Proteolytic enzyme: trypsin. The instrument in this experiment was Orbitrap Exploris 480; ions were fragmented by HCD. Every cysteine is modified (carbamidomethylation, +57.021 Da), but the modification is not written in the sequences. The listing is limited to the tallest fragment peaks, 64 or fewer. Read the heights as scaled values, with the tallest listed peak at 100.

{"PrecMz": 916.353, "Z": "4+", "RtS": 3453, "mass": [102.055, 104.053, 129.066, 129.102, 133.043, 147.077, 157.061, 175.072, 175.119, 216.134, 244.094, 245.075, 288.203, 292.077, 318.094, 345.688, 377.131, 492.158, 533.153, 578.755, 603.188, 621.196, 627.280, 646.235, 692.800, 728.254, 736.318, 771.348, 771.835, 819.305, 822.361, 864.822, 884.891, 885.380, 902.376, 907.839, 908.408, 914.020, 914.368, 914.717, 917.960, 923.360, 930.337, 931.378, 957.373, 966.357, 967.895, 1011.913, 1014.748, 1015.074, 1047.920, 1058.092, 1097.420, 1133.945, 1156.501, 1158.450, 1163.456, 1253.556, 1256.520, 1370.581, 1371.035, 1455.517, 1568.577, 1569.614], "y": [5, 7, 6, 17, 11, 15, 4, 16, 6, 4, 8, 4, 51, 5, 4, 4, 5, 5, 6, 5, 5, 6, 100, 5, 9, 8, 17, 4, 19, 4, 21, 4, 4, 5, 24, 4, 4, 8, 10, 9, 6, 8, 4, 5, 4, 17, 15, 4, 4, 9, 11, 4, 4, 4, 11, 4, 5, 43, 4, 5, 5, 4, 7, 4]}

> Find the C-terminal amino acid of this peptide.
That is arginine (R).

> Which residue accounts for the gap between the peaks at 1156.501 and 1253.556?
The gap comes to 97.055. The residue that fits is proline (P), residue mass 97.053.

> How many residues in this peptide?
31 residues.

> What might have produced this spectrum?
SSSDDESSKPCCDLCMCTASMPPQCHCADIR (confidence 99%)

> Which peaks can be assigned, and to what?
102.055 imm(E)
104.053 imm(M)
133.043 imm(C(cam))
147.077 a2
157.061 b2-H2O
175.072 b2
175.119 y1
216.134 internal SK
244.094 b3-H2O
245.075 internal DE
288.203 y2
292.077 internal CM
318.094 internal SDD
377.131 b4
492.158 b5
533.153 internal PCCD
578.755 y9(2+)
603.188 b6-H2O
621.196 b6
627.280 y10(2+)
646.235 internal PCCDL
692.800 y11(2+)
728.254 b13(2+)
736.318 y12(2+)
771.835 y13(2+)
822.361 y14(2+)
864.822 b15(2+)
902.376 y15(2+)
914.020 y22(3+)
914.368 y7-NH3
923.360 b9
930.337 b16(2+)
931.378 y7
967.895 y16(2+)
1014.748 y25(3+)
1015.074 y25(3+) iso1
1047.920 y17(2+)
1156.501 y9
1163.456 y29(3+)
1253.556 y10
1455.517 b13
1568.577 b14

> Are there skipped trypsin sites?
No.

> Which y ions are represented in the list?
y1, y2, y7, y9, y10, y11, y12, y13, y14, y15, y16, y17, y22, y25 and y29.

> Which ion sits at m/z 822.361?
The peak at m/z 822.361 is assigned to y14(2+), which represents the last 14 residues (TASMPPQCHCADIR), charge 2+.

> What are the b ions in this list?
b2, b4, b5, b6, b9, b13, b14, b15 and b16.